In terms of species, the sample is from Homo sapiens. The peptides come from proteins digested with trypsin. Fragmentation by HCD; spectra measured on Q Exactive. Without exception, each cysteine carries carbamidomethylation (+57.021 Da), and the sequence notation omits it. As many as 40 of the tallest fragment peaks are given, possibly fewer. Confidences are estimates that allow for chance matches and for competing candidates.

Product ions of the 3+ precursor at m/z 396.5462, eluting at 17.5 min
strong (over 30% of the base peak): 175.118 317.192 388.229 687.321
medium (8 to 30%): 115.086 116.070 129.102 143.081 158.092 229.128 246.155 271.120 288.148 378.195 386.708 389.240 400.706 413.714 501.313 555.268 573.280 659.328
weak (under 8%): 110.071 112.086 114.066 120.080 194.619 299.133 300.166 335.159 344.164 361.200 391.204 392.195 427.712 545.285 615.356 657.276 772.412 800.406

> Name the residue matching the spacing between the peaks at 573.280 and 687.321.
gap=114.041; residue=asparagine (N); residue mass=114.043

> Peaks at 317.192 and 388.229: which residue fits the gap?
Here the gap is 71.037, a match for alanine (A) with its residue mass of 71.037.

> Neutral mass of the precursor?
Computed: 1186.617 Da. Method: (m/z − 1.00728) × 3.

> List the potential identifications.
MRTPSNLAAAR
Assignment confidence: very strong
Other candidates: none found

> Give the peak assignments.
112.086  Imm-R-NH3
115.086  AA-CO internal
143.081  AA internal
158.092  y1-NH3
175.118  y1
194.619  y4^2
229.128  y2-NH3
246.155  y2
271.120  b2-NH3
288.148  b2
299.133  PSN internal
300.166  y3-NH3
317.192  y3
335.159  b6-H2O^2
344.164  b6^2
361.200  a3
388.229  y4
392.195  b7-NH3^2
400.706  b7^2
427.712  b8-NH3^2
501.313  y5
545.285  a5
555.268  b5-H2O
573.280  b5
615.356  y6
659.328  a6
687.321  b6
772.412  a7
800.406  b7

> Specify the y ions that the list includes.
y1, y2, y3, y4, y5 and y6.

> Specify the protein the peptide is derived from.
Protein polybromo-1 (PBRM1, Q86U86), residues 299 to 309.

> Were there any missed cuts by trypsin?
1 (after R2).

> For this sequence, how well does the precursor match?
The theoretical value, m/z 396.5486, yields a relative error of -6.1 ppm.